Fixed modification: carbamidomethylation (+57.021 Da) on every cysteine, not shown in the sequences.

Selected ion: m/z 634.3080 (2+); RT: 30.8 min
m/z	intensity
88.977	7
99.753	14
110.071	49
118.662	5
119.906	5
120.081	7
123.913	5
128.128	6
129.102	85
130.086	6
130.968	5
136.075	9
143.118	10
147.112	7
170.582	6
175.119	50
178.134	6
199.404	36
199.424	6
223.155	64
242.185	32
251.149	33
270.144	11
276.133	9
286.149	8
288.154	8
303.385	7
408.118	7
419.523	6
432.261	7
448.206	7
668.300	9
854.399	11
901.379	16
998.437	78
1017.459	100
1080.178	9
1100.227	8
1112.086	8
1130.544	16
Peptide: HIYSVSYENR
Confidence: almost certain
Modified residues: none
Chemical formula: C56H82N16O18
Monoisotopic mass: 1266.5993 Da
Order not shown by the fragments: S4-V5, S6-N9
Identified fragments: 110.071 [imm. H], 136.075 [imm. Y], 175.119 [y(1)], 223.155 [a(2)], 251.149 [b(2)], 668.300 [y(5)], 854.399 [y(7)], 1017.459 [y(8)], 1130.544 [y(9)]

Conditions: The sample analysed here came from Schistosoma mansoni. Reanalysis of shotgun proteomics data from dissected esophageal fragments of adult Schistosoma mansoni worms, aimed at characterising esophageal gland proteins (such as MEG proteins) as potential vaccine antigens. The original design compared esophageal fragments with the posterior male body as a reference proteome. The sample: material: esophageal fragment of adult worm; time: adult, 45 days after mouse infection. Cleaved with trypsin. Data acquired on Q Exactive HF.